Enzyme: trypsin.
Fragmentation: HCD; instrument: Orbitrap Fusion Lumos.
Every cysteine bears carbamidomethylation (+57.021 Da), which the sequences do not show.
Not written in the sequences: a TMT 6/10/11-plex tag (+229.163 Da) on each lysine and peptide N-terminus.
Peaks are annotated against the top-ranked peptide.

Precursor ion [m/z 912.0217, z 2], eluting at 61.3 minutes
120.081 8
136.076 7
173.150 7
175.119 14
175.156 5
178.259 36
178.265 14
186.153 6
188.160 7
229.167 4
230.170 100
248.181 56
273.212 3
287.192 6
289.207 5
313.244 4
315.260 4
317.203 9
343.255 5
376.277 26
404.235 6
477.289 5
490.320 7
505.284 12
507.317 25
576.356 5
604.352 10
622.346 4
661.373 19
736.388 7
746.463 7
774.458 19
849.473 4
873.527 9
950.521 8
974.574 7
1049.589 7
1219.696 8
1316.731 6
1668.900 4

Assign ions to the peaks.
376.28 y1
507.32 y2
622.35 y3
736.39 y4
849.47 y5
950.52 y6
1049.59 y7
1219.70 y9
317.20 b1
404.24 b2
505.28 b3
604.35 b4
661.37 b5
774.46 b6
873.53 b7
974.57 b8
1316.73 b11
289.21 a1
477.29 a3
576.36 a4
746.46 a6
230.17 cleaved tag

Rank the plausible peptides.
SSTVGLVTLNDMK (confidence 0.99)

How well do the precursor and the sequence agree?
The expected m/z is 912.0211, making the error +0.7 ppm.

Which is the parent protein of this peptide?
Family with sequence similarity 50, member A (Fam50a, A0A8C2MXJ5), residues 62 to 74; the same sequence is also encoded elsewhere (other genes: 3).